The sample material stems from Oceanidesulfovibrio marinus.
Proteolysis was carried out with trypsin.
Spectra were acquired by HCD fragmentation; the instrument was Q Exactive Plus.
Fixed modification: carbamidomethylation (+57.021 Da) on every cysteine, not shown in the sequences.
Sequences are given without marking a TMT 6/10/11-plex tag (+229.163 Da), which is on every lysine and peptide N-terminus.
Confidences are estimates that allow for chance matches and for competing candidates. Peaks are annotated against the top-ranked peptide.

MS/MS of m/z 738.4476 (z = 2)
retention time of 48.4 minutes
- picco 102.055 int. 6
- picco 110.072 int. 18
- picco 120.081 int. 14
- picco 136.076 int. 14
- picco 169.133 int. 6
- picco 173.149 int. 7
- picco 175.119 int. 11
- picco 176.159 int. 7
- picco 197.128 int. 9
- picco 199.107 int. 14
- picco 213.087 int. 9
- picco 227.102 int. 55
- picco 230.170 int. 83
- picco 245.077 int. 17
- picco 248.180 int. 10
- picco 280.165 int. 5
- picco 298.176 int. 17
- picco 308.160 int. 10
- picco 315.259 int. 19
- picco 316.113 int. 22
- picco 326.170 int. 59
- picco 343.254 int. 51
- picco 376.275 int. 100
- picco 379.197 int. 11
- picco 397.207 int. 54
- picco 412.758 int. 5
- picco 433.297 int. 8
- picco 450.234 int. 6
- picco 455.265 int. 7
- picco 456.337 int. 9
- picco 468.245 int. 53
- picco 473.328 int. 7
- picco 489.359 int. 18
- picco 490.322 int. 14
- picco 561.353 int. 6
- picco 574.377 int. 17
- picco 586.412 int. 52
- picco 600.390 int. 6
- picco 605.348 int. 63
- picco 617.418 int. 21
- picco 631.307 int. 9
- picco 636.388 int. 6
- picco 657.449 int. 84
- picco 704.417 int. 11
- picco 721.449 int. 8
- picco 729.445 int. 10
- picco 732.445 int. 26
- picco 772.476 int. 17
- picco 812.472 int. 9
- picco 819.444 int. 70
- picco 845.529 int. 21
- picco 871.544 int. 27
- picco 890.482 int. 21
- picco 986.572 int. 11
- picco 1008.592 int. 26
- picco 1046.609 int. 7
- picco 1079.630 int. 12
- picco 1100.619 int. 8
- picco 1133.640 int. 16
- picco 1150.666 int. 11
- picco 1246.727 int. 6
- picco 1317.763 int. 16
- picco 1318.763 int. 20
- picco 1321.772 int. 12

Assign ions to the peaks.
120.081 -> imm F | 230.170 -> tag ion | 315.259 -> a1 | 343.254 -> b1 | 376.275 -> y1 | 397.207 -> int DAPI | 489.359 -> y2 | 490.322 -> b2 | 586.412 -> y3 | 605.348 -> b3 | 657.449 -> y4 | 704.417 -> b4 | 729.445 -> prec-H2O++ | 772.476 -> y5 | 819.444 -> b5 | 871.544 -> y6 | 890.482 -> b6 | 986.572 -> y7 | 1100.619 -> b8 | 1133.640 -> y8

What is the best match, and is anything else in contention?
LFDVDAPIK
Confidence: very high, 99%

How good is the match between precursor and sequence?
The calculated m/z is 738.4473, so the error is +0.4 ppm.

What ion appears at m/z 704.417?
Ion: b4. m/z: 704.417. Corresponds to the first 4 residues (LFDV), charge 1+.

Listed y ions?
y1, y2, y3, y4, y5, y6, y7 and y8.